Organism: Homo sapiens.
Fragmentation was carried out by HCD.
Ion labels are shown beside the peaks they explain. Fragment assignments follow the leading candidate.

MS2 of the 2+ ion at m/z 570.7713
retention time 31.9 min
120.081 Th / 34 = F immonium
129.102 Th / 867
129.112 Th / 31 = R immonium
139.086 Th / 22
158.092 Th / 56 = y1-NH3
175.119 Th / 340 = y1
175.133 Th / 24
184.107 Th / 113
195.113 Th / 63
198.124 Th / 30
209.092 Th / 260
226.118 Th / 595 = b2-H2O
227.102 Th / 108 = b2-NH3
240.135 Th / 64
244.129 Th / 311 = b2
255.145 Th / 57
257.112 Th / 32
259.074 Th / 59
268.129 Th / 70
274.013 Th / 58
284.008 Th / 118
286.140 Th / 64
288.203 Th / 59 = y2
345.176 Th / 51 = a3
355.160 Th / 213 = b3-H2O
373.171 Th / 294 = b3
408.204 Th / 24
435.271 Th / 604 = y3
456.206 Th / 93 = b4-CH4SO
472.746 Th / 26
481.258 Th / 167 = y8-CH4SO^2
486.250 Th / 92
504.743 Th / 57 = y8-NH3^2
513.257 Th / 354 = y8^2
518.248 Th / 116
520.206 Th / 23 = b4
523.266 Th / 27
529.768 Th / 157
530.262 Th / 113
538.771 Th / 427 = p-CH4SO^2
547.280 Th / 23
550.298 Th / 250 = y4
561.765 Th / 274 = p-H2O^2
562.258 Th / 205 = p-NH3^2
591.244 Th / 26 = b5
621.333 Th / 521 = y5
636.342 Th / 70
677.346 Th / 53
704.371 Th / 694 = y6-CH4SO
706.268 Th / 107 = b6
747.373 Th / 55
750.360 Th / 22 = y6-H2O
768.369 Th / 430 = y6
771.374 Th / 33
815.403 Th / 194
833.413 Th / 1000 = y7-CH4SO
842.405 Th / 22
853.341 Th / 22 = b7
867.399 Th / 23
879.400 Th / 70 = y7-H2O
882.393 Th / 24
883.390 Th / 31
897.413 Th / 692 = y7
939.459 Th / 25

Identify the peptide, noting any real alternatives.
DKEM(ox)ADFLR
Estimated probability: 99%